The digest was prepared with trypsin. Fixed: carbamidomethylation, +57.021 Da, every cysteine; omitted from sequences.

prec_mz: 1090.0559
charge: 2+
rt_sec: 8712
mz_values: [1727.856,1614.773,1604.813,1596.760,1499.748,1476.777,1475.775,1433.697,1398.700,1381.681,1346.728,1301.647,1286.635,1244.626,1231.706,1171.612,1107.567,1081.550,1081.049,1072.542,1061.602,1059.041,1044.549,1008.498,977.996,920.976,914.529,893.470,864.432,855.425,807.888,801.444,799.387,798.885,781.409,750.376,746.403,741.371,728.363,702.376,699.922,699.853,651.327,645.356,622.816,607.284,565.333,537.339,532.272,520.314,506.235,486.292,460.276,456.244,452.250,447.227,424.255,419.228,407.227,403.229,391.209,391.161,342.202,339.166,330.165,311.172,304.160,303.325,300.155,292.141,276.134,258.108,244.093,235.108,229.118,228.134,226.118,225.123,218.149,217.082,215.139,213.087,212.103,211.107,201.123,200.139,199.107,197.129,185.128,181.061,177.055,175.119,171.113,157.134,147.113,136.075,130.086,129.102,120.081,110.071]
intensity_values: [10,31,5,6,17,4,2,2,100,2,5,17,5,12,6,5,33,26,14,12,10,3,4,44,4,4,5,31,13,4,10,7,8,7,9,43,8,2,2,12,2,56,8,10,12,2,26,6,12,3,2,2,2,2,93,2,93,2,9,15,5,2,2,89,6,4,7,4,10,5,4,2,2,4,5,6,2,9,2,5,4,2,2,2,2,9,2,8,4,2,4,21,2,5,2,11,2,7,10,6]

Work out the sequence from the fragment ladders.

The uncharged mass of the precursor at m/z 1090.0559 (2+) is 2178.097 Da.

y ladder as read from the C-terminus, with water plus a proton (19.018) as the base:
y1 175.119: +156.101 = R
y2 304.160: +129.041 = E
y3 403.229: +99.069 = V
y4 532.272: +129.043 = E
y5 645.356: +113.084 = L/I
y6 746.403: +101.047 = T
y7 893.470: +147.067 = F
y8 1008.498: +115.028 = D
y9 1107.567: +99.069 = V
y10 1244.626: +137.059 = H
y11 1301.647: +57.021 = G
y12 1398.700: +97.053 = P
y13 1499.748: +101.048 = T
y14 1614.773: +115.025 = D
y15 1727.856: +113.083 = L/I
Going from the last y ion to the whole peptide (MH+): 451.25 = an unresolved gap

b series from the N-terminal end, starting value H+ (1.007):
b? 225.123: +224.116 = an unresolved gap
b? 339.166: +114.043 = N
b? 452.250: +113.084 = L/I
b? 565.333: +113.083 = L/I
b? 781.409: +216.076 = a gap consistent with D + T, or E + S
b? 1072.542: +291.133 = a gap consistent with Q + Y
b? 1171.612: +99.070 = V
b? 1286.635: +115.023 = D
b? 1433.697: +147.062 = F

The steps fix [224.116]NLLDTPGHVDFTLEVER, where a mass stands for residues that they leave open. Each L may be isoleucine.

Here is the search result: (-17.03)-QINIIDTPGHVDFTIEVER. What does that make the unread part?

224.116 Da is (-17.03)-QI, whose residues add up to 224.116.
Peptide mass: 2178.096 Da (calculated).

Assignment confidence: highly likely
Could also be: (-17.03)-QINLIDTPGHVDFTIEVER (less likely)
Annotated peaks (best match):
1398.700 y12
452.250 b4
424.255 a4
339.166 b3
699.853 y12++
1008.498 y8
750.376 y13++
1107.567 y9
1614.773 y14
893.470 y7
565.333 b5
1081.550 prec-NH3++
175.119 y1
1499.748 y13
1301.647 y11
403.229 y3
1081.049 prec-H2O++
864.432 y15++
1244.626 y10
532.272 y4
622.816 y10++
1072.542 b10
645.356 y5
807.888 y14++
1727.856 y15
120.081 Imm-F
200.139 internal-IN-CO
781.409 b7
225.123 b2
197.129 a2
746.403 y6
799.387 y14-H2O++ isotope
651.327 y11++
304.160 y2
798.885 y14-H2O++
330.165 internal-IDT
228.134 internal-IN
537.339 a5
1596.760 y14-H2O
110.071 Imm-H
292.141 internal-PGH
229.118 internal-ID
217.082 internal-DT
1171.612 b11
1286.635 b12
391.209 internal-PGHV
1044.549 a10
855.425 y15-H2O++
215.139 internal-TI
977.996 y17++
311.172 a3
920.976 y16++
1381.681 y12-NH3
506.235 internal-PGHVD
342.202 internal-IID
1433.697 b13
201.123 internal-ID-CO
171.113 internal-TP-CO
456.244 internal-NIID
741.371 y13-H2O++
199.107 internal-TP